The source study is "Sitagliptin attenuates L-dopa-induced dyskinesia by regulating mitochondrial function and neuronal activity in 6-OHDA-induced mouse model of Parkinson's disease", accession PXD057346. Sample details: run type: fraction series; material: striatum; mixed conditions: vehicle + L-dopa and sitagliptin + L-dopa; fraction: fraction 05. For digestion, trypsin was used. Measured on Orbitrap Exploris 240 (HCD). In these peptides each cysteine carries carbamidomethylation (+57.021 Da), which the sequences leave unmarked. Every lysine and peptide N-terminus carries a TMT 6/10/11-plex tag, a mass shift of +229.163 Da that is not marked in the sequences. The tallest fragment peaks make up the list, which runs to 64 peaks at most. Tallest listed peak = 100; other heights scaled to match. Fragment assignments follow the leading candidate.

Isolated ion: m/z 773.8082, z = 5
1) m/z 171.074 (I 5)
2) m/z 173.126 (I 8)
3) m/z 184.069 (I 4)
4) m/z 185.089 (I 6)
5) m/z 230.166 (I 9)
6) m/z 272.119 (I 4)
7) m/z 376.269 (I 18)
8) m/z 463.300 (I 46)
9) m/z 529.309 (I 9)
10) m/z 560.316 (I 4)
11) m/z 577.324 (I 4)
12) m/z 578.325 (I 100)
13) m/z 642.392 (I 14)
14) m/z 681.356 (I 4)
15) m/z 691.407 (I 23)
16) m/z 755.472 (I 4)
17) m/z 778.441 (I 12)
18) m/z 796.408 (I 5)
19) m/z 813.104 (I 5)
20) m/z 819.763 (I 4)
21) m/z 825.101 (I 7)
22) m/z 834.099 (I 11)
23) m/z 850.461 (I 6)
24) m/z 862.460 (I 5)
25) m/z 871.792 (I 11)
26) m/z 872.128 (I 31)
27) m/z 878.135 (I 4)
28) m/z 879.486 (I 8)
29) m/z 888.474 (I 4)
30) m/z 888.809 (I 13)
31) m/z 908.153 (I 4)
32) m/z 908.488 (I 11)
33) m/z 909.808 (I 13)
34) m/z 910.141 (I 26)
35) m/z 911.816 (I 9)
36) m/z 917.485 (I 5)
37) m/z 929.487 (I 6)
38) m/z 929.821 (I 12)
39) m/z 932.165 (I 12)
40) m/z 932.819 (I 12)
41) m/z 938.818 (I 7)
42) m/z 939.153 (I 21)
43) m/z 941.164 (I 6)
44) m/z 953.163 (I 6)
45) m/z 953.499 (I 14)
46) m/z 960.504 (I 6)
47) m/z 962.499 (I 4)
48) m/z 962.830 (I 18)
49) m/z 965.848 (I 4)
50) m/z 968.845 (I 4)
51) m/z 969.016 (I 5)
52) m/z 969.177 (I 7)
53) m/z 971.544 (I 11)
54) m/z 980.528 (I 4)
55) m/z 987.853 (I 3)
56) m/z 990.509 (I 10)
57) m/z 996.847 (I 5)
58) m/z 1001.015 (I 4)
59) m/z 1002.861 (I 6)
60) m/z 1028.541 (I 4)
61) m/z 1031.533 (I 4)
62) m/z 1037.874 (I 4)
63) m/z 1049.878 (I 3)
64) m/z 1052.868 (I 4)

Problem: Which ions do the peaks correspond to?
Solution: 230.166 intact tag | 376.269 y1 | 463.300 y2 | 529.309 b3 | 560.316 y3-H2O | 578.325 y3 | 642.392 b4 | 681.356 b10++ | 691.407 y4 | 755.472 b5 | 778.441 y5 | 796.408 b19+++ | 834.099 b20+++ | 862.460 y6-NH3 | 871.792 b21+++ | 872.128 b21+++ isotope | 879.486 y6 | 909.808 b22+++ | 910.141 b22+++ isotope | 938.818 b23+++ | 939.153 b23+++ isotope | 962.499 b24+++ | 971.544 b7 | 980.528 y7 | 990.509 y16++ | 1001.015 b16++

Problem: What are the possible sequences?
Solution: GLEILTDM(ox)SRPVQLSDRETLLNSATTSLN(deam)SK, confident, 99%